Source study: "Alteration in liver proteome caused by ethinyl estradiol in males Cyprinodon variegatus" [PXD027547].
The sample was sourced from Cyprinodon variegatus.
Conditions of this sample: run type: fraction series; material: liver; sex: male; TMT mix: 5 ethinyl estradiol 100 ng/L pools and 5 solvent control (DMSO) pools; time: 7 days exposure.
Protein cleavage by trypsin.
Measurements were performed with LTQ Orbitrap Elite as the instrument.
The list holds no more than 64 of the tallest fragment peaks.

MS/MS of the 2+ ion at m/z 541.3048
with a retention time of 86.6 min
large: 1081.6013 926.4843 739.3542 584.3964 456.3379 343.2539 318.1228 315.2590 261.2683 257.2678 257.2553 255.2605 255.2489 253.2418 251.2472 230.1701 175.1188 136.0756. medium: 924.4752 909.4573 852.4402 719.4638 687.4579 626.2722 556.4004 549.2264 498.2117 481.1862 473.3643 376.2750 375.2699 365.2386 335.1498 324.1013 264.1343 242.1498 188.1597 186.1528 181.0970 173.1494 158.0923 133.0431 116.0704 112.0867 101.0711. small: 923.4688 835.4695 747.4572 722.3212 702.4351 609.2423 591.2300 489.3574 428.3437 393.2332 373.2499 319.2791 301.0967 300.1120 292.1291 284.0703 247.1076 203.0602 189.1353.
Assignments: {"y1 +R": 175.1188, "y2 +C[+57.0215]": 335.1498, "y3 +Y": 498.2117, "y5 +AG": 626.2722, "y6 +I": 739.3542, "b1 +[+229.1629]-L": 343.2539, "b2 +I": 456.3379, "b4 +AG": 584.3964, "b5 +Y": 747.4572, "y1-NH3": 158.0923, "y2-NH3": 318.1228, "y3-NH3": 481.1862, "y5-NH3": 609.2423, "y6-NH3": 722.3212, "a1": 315.2590, "a2": 428.3437, "a4": 556.4004, "a5": 719.4638, "precursor": 1081.6013, "internal-IAG": 242.1498, "internal-AGY": 292.1291, "immonium R-NH3": 112.0867, "immonium C(cam)": 133.0431, "immonium Y": 136.0756, "whole tag": 230.1701}
Candidate: [+229.1629]-LIAGYC[+57.0215]R [very high]
Elemental formula: C45[13C]4H81N12[15N]O12S; Monoisotopic mass: 1080.5953 Da; Explained intensity: 43%; Bonds covered: 5 of 6; From protein: FERM and PDZ domain-containing protein 1-like (A0A3Q2G864); Protein positions: 401-407; Organism: Cyprinodon variegatus; Measured neutral mass: 1080.595 Da; Termini: one end was not made by the enzyme; Residues whose order the peaks leave open: A3-G4